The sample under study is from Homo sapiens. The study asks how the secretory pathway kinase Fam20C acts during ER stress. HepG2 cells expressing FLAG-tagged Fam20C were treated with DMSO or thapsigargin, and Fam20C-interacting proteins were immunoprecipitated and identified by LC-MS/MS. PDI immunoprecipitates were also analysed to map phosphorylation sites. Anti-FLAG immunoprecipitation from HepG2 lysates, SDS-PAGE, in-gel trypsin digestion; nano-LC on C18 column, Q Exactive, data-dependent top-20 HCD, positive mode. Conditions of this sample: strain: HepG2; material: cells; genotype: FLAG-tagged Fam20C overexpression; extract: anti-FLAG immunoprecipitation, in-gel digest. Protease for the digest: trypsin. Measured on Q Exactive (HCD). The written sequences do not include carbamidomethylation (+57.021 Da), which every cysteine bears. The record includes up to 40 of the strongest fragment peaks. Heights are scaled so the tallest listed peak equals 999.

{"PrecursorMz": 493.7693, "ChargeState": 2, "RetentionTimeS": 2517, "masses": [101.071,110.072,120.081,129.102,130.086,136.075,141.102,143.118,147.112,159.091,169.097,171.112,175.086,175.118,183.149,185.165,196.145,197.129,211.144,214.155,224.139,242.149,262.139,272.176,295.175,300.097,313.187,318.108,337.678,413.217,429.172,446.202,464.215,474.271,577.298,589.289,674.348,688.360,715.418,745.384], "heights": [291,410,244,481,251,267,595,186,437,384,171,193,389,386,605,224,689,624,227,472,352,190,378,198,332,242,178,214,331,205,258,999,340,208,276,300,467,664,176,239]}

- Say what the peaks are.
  {"a1": 101.071, "y1-H2O": 129.102, "y1-NH3": 130.086, "internal AP-CO": 141.102, "y1": 147.112, "immonium W": 159.091, "internal AP": 169.097, "internal PI-CO": 183.149, "internal PI": 211.144, "a2": 214.155, "b2-H2O": 224.139, "b2": 242.149, "y2": 262.139, "b3-H2O": 295.175, "b3": 313.187, "internal W(ox)D": 318.108, "y5²⁺": 337.678, "internal PIW(ox)": 413.217, "y3-H2O": 446.202, "y3": 464.215, "y4": 577.298, "y5": 674.348, "y6": 745.384}

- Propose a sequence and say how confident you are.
  #1 QLAPIW(ox)DK 0.90

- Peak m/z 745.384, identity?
  Peak m/z 745.384 -> y6: the last 6 residues (APIWDK), charge 1+.

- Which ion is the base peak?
  m/z 446.202, ion y3-H2O, the last 3 residues (WDK), charge 1+ after loss of water.